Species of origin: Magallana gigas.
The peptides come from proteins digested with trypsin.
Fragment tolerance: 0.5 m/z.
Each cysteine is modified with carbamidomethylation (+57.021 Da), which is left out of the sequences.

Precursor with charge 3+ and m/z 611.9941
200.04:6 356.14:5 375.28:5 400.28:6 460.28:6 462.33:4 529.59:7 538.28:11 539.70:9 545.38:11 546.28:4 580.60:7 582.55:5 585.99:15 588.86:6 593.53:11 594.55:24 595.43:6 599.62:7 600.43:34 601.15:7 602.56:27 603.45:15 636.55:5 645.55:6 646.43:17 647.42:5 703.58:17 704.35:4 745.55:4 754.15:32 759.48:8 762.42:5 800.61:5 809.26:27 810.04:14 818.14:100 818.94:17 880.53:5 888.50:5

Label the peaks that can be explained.
545.38 y5, 646.43 y6, 759.48 y7, 888.50 y8, 703.58 y13 2+, 754.15 y14 2+, 818.14 y15 2+, 200.04 b2, 538.28 b10 2+, 645.55 b12 2+, 585.99 b11-H2O 2+, 546.28 y5 iso1, 647.42 y6 iso1

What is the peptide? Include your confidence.
1. AQQTGAFNKEITPVTTK, confident, 99%

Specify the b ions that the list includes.
b2, b10 and b12.

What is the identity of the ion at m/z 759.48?
mz=759.48; ion=y7; description=the last 7 residues (ITPVTTK), charge 1+

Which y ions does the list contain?
y5, y6, y7, y8, y13, y14 and y15.

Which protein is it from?
acetyl-CoA C-acetyltransferase (CGI_10007279, K1Q7U9), residues 215 to 231.